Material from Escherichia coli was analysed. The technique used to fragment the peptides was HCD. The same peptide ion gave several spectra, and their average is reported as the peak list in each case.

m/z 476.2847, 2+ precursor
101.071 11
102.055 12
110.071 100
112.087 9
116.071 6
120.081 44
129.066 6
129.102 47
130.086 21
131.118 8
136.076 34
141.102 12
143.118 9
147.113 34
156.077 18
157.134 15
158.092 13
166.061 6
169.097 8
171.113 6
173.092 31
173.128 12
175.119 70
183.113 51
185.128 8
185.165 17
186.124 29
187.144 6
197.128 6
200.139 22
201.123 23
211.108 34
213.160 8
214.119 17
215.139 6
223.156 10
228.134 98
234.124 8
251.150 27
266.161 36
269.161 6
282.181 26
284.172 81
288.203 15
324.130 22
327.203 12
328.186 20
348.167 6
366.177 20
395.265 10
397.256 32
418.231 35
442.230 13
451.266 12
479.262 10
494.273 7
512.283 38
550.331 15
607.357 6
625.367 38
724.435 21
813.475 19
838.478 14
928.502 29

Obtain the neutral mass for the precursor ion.
950.555 Da, which is the difference m/z − 1.00728 multiplied by 2.

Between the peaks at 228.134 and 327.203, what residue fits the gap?
A residue mass of 99.068, that of valine (V), matches the observed gap of 99.069.

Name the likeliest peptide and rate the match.
LNVIDLHK
Match probability: 99%

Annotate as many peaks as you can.
147.11 -> y1, 284.17 -> y2, 397.26 -> y3, 512.28 -> y4, 625.37 -> y5, 724.44 -> y6, 838.48 -> y7, 228.13 -> b2, 327.20 -> b3, 129.10 -> y1-H2O, 130.09 -> y1-NH3, 266.16 -> y2-H2O, 494.27 -> y4-H2O, 607.36 -> y5-H2O, 211.11 -> b2-NH3, 200.14 -> a2, 328.19 -> internal-VID, 366.18 -> internal-DLH, 442.23 -> internal-NVID, 479.26 -> internal-IDLH, 110.07 -> immonium H

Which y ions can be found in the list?
y1, y2, y3, y4, y5, y6 and y7.